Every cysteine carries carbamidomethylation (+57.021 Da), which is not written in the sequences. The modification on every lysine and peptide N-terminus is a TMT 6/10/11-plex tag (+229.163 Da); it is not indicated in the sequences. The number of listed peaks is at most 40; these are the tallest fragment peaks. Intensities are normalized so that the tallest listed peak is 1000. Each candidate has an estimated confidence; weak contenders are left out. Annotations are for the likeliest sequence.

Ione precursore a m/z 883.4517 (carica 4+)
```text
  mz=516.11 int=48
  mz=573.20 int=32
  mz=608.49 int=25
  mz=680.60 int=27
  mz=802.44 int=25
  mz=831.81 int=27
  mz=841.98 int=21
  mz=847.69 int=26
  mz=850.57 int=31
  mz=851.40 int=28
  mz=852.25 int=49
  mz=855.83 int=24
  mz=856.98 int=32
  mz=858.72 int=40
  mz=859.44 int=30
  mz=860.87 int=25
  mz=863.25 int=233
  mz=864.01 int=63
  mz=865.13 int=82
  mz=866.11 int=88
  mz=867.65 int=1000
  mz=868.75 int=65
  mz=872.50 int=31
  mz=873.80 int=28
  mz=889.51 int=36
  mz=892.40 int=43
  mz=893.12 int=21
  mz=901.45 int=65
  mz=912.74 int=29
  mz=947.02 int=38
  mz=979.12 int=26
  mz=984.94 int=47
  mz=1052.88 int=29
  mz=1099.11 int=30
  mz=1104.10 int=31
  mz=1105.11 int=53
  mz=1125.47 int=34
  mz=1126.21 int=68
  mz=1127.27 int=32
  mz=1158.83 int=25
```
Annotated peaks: no assignments
Best hit: not identified
Measured neutral mass: 3529.778 Da

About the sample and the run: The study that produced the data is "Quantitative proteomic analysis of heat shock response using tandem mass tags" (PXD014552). The sample was sourced from Saccharomyces cerevisiae. Conditions of this sample: run type: fraction series; method: TMT 2-plex, multinotch SPS-MS3, Orbitrap Fusion; fraction: super-fraction 1. Fragments were measured at unit resolution, so match them within 0.5 m/z.